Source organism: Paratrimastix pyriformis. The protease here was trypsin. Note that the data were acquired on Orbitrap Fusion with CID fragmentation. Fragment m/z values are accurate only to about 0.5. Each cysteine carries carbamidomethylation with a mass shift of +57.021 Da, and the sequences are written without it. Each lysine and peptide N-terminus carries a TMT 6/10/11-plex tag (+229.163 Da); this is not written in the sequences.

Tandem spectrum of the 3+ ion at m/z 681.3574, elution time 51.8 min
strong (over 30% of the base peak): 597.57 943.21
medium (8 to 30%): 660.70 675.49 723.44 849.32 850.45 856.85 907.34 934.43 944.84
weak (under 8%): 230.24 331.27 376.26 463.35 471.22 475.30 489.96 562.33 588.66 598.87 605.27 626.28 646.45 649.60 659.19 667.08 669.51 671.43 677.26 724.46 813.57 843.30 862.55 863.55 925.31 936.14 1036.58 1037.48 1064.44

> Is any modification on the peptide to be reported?
No modifications to list.

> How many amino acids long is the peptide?
The peptide has 15 residues.

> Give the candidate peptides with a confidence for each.
TSGSDGDSQVRPYSK, 0.99

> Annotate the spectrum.
y_2 +SK: 463.35
y_4 +PY: 723.44
y_8++: 597.57
y_14++: 856.85
b_1 +T: 331.27
b_5: 677.26
b_7 +GD: 849.32
b_9 +SQ: 1064.44
b_11++ +VR: 660.70
y_5-NH3: 862.55
b_5-H2O: 659.19
precursor-H2O+++: 675.49
y_4 iso1: 724.46
b_7 iso1: 850.45
y_5-NH3 iso1: 863.55

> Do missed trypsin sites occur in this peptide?
Count: 0.